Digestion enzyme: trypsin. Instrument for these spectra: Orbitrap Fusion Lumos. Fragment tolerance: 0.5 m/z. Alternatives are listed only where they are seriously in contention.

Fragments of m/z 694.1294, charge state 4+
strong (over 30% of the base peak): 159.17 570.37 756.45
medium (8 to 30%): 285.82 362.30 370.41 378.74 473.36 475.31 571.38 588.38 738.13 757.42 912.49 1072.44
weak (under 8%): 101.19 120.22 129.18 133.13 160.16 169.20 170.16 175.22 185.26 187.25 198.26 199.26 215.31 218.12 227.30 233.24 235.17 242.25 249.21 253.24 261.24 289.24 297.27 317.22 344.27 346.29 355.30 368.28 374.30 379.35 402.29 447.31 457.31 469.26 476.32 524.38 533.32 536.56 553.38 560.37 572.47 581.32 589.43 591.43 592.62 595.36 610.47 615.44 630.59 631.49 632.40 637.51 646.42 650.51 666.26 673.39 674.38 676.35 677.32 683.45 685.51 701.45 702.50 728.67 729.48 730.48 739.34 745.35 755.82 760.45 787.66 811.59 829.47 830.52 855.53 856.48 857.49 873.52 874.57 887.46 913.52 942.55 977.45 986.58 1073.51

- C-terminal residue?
  Arginine (R)

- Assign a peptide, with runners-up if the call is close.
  {"LTM[Oxidation]LLLQLPHIGQVQC[Carbamidomethyl]GVWPAQVR": 0.99}

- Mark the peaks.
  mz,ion
159.17,W immonium
175.22,y1
285.82,y5²⁺
362.30,b3
378.74,y6²⁺
402.29,y3
473.36,y4
475.31,b4
476.32,b4 isotope
570.37,y5
571.38,y5 isotope
588.38,b5
589.43,b5 isotope
683.45,b6-H2O
701.45,b6
702.50,b6 isotope
738.13,b13²⁺
756.45,y6
757.42,y6 isotope
829.47,b7
830.52,b7 isotope
855.53,y7
856.48,y7 isotope
912.49,y8
913.52,y8 isotope
942.55,b8
1072.44,y9
1073.51,y9 isotope